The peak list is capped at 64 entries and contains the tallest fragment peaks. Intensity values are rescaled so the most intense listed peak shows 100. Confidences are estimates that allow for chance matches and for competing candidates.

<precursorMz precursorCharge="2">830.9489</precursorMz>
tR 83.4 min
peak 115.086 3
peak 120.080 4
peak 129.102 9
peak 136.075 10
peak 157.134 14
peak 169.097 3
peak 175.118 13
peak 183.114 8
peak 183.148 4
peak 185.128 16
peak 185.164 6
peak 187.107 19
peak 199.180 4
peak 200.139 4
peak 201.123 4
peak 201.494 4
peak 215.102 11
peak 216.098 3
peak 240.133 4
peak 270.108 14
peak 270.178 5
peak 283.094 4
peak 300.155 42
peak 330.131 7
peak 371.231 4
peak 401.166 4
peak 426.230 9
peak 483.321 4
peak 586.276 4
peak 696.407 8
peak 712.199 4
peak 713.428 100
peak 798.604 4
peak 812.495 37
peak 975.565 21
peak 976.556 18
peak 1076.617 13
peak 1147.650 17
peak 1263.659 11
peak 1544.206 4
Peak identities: 136.075 is immonium Y; 157.134 is a2; 175.118 is y1; 183.114 is int(LS-H2O); 185.128 is b2; 187.107 is int(DV-CO); 201.123 is int(LS); 215.102 is int(DV); 216.098 is int(SQ); 300.155 is b3; 330.131 is int(DVD); 401.166 is int(ADVD); 696.407 is y6-NH3; 713.428 is y6; 812.495 is y7; 975.565 is y8; 1076.617 is y9; 1147.650 is y10
Peptide: LADVDATYVPLSQLR
P(correct): 99%
Also possible: none
Modified residues: none; Chemical formula: C74H121N19O24; Matched intensity: 73%; Backbone bonds with an ion: 8 of 14; From protein: Glutathionylspermidine synthase preATP-grasp family protein (BG04_5549, A0A0B6AW49); Residues: 187-201

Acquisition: This one is from Priestia megaterium NBRC 15308 = ATCC 14581. Conditions of this sample: strain: NBRC 15308 (ATCC 14581). The protein sample was treated with trypsin for digestion. Mass spectrometer used: Q Exactive.